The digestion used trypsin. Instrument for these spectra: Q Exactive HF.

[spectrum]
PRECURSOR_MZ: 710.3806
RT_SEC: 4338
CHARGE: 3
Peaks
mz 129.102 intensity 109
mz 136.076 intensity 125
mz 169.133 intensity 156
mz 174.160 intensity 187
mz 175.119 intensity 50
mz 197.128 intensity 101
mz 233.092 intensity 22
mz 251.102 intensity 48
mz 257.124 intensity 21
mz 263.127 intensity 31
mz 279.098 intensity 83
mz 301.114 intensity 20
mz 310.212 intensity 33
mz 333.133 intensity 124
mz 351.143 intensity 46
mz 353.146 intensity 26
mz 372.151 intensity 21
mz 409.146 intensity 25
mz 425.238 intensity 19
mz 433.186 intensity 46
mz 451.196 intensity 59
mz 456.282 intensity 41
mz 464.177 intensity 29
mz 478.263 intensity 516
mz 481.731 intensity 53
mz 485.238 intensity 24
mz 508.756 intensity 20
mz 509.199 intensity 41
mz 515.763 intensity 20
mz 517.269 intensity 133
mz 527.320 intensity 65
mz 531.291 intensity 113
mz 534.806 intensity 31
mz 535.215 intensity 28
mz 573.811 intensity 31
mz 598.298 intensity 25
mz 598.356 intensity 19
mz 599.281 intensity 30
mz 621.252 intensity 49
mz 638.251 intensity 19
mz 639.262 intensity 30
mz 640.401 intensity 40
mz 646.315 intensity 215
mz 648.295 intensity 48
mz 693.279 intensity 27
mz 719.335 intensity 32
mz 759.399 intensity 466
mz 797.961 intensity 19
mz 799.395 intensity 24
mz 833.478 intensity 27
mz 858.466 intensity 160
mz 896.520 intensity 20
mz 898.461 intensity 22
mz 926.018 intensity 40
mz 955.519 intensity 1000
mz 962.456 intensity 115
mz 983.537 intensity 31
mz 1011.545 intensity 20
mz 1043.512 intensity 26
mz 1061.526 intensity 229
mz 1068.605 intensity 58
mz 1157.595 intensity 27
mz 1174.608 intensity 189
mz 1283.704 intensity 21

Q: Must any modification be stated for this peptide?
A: None.

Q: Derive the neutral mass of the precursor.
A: Subtract 1.00728 from the m/z and multiply the result by 3: 2128.120 Da.

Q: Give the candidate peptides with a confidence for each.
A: YDGQALAKDVLPVLDNLER
Estimated confidence: 99%

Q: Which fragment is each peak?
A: y8 at 955.52, y8^2+ at 478.26, y6 at 759.40, b10 at 1061.53, y5 at 646.32, b11 at 1174.61, y7 at 858.47, internal-PV-CO at 169.13, imm. Y at 136.08, b9 at 962.46, y4 at 531.29, internal-PV at 197.13, b2 at 279.10, y9 at 1068.61, b9^2+ at 481.73, y1 at 175.12, a2 at 251.10, b6 at 648.30, internal-KDVL at 456.28, y17^2+ at 926.02, internal-VLP at 310.21, b7 at 719.34, y18^2+ at 983.54, y9^2+ at 534.81, b4 at 464.18, b5 at 535.22, y15^2+ at 833.48, b10-H2O at 1043.51, internal-DGQA at 372.15, internal-GQA at 257.12, internal-DGQ at 301.11, internal-DVLP at 425.24, y14^2+ at 797.96